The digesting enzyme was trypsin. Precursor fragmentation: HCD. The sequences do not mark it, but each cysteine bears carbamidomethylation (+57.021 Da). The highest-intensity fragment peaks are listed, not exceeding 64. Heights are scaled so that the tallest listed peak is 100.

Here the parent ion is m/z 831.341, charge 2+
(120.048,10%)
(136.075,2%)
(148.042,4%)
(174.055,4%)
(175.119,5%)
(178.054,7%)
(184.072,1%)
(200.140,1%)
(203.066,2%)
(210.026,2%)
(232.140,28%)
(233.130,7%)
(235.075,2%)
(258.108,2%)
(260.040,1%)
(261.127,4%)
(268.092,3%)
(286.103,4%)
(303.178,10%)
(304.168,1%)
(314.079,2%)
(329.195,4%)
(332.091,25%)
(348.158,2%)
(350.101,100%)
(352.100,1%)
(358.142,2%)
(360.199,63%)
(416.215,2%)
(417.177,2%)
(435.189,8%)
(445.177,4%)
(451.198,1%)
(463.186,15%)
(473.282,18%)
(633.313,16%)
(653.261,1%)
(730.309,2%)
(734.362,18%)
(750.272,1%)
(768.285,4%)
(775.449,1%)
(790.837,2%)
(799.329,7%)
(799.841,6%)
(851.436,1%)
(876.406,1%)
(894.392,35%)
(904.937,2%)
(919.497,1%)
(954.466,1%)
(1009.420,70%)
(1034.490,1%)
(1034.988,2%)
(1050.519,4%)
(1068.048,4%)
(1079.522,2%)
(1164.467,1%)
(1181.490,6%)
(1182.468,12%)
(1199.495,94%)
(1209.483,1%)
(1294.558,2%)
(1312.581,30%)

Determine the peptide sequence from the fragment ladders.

Neutral mass 1660.667 Da (precursor m/z 831.341, 2+).

In the y series, reading runs from the C-terminus and begins at water plus a proton (19.018):
y1 175.119: +156.101 = R
y2 232.140: +57.021 = G
y3 303.178: +71.038 = A
y4 360.199: +57.021 = G
y5 473.282: +113.083 = L/I
y6 633.313: +160.031 = C(+57.02)
y7 734.362: +101.049 = T
y8 894.392: +160.030 = C(+57.02)
y9 1009.420: +115.028 = D
y10 1199.495: +190.075 = W(+3.99)
y11 1312.581: +113.086 = L/I
Last y ion to whole peptide (MH+): 349.09 = a gap of unknown composition

b ladder from the N-terminus, baseline proton = 1.007:
b2 203.066: +202.059 = a mass that would fit A + M, or D + S
b3 350.101: +147.035 = M(+15.99)
b4 463.186: +113.085 = L/I
b5 653.261: +190.075 = W(+3.99)
b6 768.285: +115.024 = D

Sequence with mass gaps: [202.059 Da]M[Oxidation]LW[Trp->Kynurenin]DCTCLGAGR. Any L could be I.

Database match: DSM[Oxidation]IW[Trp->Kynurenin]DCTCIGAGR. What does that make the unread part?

202.059 Da is DS, whose residues add up to 202.059.
Its calculated mass is 1660.664 Da, and the precursor gives 1660.667.

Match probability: 90%
Annotated peaks: 350.101 [b3]; 1199.495 [y10]; 1009.420 [y9]; 360.199 [y4]; 894.392 [y8]; 1312.581 [y11]; 232.140 [y2]; 332.091 [b3-H2O]; 473.282 [y5]; 734.362 [y7]; 633.313 [y6]; 463.186 [b4]; 1182.468 [y10-NH3]; 303.178 [y3]; 435.189 [a4]; 233.130 [internal M[Oxidation]I-CO]; 1181.490 [y10-H2O]; 175.119 [y1]; 261.127 [internal M[Oxidation]I]; 286.103 [b3-CH4SO]; 768.285 [b6]; 445.177 [b4-H2O]; 203.066 [b2]; 235.075 [internal SM[Oxidation]]; 730.309 [y12²⁺]; 348.158 [internal SM[Oxidation]I]; 1294.558 [y11-H2O]; 451.198 [internal M[Oxidation]IW[Trp->Kynurenin]]; 304.168 [internal IW[Trp->Kynurenin]]; 750.272 [b6-H2O]; 653.261 [b5]